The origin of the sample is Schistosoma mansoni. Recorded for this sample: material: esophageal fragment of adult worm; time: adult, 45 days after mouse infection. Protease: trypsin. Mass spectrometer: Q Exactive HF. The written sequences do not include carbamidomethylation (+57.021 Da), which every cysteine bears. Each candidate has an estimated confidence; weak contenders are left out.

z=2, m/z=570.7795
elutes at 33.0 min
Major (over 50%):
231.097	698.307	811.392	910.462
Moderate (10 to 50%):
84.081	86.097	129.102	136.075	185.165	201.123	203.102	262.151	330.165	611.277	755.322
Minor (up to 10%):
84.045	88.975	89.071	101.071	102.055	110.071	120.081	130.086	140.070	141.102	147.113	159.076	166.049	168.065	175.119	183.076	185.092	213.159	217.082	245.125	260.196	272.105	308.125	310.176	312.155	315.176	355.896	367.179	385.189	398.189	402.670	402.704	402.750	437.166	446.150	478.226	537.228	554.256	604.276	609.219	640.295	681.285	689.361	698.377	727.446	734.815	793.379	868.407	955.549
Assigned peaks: imm. E-18 = 84.05, imm. L/I = 86.10, imm. E = 102.06, imm. Y = 136.08, y1 = 175.12, VI-28 internal = 185.17, IS internal = 201.12, a2 = 203.10, VI internal = 213.16, ES internal = 217.08, b2 = 231.10, y2-17 = 245.13, y2 = 262.15, SGY internal = 308.13, b3-18 = 312.16, b3 = 330.17, SGYE internal = 437.17, y4-17 = 537.23, y4 = 554.26, y5 = 611.28, y6-17 = 681.29, y6 = 698.31, y7-18 = 793.38, y7 = 811.39, y8 = 910.46
First choice: TEVISGYESR - 99%
Modified residues: none; Chemical formula: C48H77N13O19; Monoisotopic mass: 1139.5459 Da; Explained intensity: 74%; Backbone bonds with an ion: 7 of 9; Measured neutral mass: 1139.544 Da; Order not shown by the fragments: T1-E2, Y7-E8